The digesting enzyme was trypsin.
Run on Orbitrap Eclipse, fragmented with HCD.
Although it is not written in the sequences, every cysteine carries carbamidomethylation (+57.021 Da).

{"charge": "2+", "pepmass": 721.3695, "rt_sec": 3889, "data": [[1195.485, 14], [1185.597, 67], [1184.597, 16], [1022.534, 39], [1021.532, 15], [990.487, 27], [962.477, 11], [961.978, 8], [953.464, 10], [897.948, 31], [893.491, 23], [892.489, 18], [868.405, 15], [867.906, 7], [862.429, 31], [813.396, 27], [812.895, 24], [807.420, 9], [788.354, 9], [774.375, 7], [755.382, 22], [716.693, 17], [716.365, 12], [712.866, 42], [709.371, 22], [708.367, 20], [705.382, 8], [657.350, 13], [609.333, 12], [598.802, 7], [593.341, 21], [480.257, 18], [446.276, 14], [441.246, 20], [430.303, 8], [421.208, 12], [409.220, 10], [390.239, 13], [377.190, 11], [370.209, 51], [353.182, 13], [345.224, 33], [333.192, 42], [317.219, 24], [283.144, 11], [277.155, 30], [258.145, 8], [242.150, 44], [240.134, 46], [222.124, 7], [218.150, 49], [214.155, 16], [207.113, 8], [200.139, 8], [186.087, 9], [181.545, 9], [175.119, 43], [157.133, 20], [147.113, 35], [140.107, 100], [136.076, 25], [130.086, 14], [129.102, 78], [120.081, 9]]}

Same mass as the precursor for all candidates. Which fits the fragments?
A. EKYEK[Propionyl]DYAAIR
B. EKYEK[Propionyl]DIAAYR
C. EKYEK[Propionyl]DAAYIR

B fits best. For the b and y ions, the match counts are 8 for A, 11 for B and 8 for C.

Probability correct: 90%
Peak annotations: [(136.076, "imm(Y)"), (175.119, "y1+"), (240.134, "b2-H2O+"), (258.145, "b2+"), (409.220, "y3+"), (421.208, "b3+"), (480.257, "y4+"), (593.341, "y5+"), (708.367, "y6+"), (716.365, "b5-H2O+"), (892.489, "y7+"), (962.477, "b7+"), (1021.532, "y8+"), (1184.597, "y9+")]